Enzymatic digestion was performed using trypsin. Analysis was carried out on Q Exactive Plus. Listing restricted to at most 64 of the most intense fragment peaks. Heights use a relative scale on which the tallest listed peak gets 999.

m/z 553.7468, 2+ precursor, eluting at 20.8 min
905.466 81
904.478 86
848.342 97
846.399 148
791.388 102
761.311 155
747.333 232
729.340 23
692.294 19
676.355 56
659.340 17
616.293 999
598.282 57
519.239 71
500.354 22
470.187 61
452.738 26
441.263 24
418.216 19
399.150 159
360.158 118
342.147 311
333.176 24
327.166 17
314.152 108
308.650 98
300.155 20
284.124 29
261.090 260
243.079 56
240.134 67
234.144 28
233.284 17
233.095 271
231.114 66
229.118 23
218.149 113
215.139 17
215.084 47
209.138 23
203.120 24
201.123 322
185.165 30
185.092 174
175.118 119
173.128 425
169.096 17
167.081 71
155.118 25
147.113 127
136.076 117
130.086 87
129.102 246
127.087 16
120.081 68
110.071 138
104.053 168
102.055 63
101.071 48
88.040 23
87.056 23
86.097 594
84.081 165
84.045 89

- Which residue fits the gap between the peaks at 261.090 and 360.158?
  The peaks are 99.068 apart, matching valine (V) with residue mass 99.068.

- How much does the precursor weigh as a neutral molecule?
  1105.479 Da. Working: subtract the proton mass 1.00728 from the m/z, then multiply by 2.

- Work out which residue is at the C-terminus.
  That is lysine (K).

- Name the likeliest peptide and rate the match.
    EMVMPGEDAK (0.99)

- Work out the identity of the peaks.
  84.045 (immonium E-H2O), 84.081 (immonium K-NH3), 88.040 (immonium D), 102.055 (a1), 104.053 (immonium M), 129.102 (y1-H2O), 130.086 (y1-NH3), 147.113 (y1), 201.123 (y2-NH3), 203.120 (MV-CO internal), 218.149 (y2), 231.114 (MV internal), 233.095 (a2), 243.079 (b2-H2O), 261.090 (b2), 284.124 (PGE internal), 308.650 (y6²⁺), 333.176 (y3), 342.147 (b3-H2O), 360.158 (b3), 399.150 (PGED internal), 470.187 (PGEDA internal), 519.239 (y5), 598.282 (y6-H2O), 616.293 (y6), 747.333 (y7), 846.399 (y8)

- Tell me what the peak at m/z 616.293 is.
  The ion y6 gives the peak at m/z 616.293; it corresponds to the last 6 residues (PGEDAK), charge 1+.